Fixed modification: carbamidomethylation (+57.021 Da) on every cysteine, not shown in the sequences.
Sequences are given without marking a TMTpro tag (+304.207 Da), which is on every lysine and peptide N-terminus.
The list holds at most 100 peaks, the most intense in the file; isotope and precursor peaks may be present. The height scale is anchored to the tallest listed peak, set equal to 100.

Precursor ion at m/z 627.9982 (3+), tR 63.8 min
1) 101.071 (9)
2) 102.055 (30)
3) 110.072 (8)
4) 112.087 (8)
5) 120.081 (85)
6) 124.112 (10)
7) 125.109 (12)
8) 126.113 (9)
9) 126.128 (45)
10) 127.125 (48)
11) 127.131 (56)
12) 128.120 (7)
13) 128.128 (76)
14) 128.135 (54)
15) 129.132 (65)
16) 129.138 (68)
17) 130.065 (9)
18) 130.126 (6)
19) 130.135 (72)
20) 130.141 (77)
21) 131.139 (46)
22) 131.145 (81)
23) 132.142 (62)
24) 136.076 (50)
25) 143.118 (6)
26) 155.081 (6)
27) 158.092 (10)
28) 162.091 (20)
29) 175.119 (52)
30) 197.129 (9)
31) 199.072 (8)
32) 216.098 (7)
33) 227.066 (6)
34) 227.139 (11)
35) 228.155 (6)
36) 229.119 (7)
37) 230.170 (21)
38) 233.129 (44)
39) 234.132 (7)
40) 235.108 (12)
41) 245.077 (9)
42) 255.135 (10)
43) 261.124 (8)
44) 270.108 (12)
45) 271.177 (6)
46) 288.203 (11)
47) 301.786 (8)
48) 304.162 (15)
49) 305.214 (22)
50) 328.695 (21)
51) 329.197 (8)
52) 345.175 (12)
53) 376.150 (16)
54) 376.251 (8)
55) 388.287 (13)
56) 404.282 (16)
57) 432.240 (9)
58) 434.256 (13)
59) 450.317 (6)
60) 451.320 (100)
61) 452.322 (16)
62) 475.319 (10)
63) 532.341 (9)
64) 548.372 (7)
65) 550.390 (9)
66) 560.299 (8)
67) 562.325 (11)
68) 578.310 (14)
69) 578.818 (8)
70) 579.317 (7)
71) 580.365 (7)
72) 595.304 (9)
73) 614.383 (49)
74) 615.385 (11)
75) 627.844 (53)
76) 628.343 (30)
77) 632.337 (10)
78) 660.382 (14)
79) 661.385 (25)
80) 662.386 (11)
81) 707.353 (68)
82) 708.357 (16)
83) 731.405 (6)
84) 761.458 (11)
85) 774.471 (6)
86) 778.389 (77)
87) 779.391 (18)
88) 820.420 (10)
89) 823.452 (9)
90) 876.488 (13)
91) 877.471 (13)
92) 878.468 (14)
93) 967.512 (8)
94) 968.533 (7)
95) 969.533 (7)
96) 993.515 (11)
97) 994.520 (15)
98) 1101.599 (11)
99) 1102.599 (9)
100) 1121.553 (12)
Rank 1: EGSEAVEDFYK - 99%
Modifications: only the fixed ones
Elemental formula: C72[13C]14H130N14[15N]4O28
Mass error: +4.0 ppm
Matched intensity: 61%
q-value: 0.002
Annotation: imm E (102.06), imm F (120.08), reporter (126.13), reporter (127.13), reporter (127.13), reporter (128.13), reporter (128.14), reporter (129.13), reporter (129.14), reporter (130.14), reporter (130.14), reporter (131.14), reporter (131.15), reporter (132.14), imm Y (136.08), whole tag (305.21), b1+ (434.26), y1+ (451.32), y1+ M+1 (452.32), b3-H2O+ (560.30), b3+ (578.31), b3+ M+1 (579.32), y2+ (614.38), y2+ M+1 (615.39), b4+ (707.35), b4+ M+1 (708.36), y3+ (761.46), b5+ (778.39), b5+ M+1 (779.39)

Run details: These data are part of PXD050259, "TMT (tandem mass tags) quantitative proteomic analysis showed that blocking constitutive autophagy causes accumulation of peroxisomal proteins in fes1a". In terms of species, the sample is from Arabidopsis thaliana. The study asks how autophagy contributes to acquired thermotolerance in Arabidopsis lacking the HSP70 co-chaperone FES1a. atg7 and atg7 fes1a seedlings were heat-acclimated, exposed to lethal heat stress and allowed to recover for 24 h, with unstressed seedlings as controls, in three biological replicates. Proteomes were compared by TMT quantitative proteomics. Sample conditions: material: seedlings; medium: MS solid medium. Enzyme used for proteolysis: trypsin. MS2 spectra: HCD, acquired on Q Exactive HF.